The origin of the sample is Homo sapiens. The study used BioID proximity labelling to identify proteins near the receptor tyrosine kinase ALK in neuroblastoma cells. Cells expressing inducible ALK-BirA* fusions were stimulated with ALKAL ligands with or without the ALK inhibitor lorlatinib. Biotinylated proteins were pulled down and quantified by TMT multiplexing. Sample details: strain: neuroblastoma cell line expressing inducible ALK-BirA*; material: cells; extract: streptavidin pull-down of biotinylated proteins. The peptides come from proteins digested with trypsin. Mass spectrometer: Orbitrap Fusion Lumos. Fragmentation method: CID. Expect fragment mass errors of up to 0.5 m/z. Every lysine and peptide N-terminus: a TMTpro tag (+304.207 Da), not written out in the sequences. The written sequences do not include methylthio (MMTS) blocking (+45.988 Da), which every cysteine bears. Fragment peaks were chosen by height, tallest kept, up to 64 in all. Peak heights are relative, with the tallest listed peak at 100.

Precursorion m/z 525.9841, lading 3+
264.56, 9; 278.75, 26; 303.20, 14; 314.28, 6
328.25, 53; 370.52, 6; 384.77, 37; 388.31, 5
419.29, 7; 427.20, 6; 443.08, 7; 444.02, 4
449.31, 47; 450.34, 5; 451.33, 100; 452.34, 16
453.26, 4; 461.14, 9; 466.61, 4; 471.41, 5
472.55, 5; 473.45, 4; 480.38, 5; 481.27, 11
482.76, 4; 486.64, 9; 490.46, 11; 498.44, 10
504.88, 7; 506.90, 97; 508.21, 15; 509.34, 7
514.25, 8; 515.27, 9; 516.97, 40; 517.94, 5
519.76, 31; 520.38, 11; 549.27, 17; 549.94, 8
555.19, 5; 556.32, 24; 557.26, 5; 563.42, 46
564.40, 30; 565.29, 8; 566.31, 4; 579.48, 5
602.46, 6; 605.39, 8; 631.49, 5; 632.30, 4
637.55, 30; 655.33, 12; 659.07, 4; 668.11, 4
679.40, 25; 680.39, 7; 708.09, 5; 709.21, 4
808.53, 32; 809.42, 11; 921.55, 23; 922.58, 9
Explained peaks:
* 451.33 = y1 +K
* 564.40 = y2 +I
* 679.40 = y3 +D
* 808.53 = y4 +E
* 921.55 = y5 +I
* 461.14 = y5 2+
* 579.48 = y7 2+ +HV
* 419.29 = b1 +N
* 556.32 = b2 +H
* 278.75 = b2 2+
* 655.33 = b3 +V
* 328.25 = b3 2+
* 384.77 = b4 2+ +I
* 449.31 = b5 2+ +E
* 506.90 = b6 2+ +D
* 563.42 = b7 2+ +I
* 452.34 = y1 M+1
* 557.26 = b2 M+1
* 565.29 = y2 M+1
* 680.39 = y3 M+1
* 809.42 = y4 M+1
* 922.58 = y5 M+1
Ranked matches:
* NHVIEDIK	confident, 99%
Modified residues: only the fixed ones; Elemental formula: C58[13C]14H120N14[15N]4O20; Calculated mass: 1574.9277 Da; Matched intensity: 63%; Cleavages seen: 7 of 7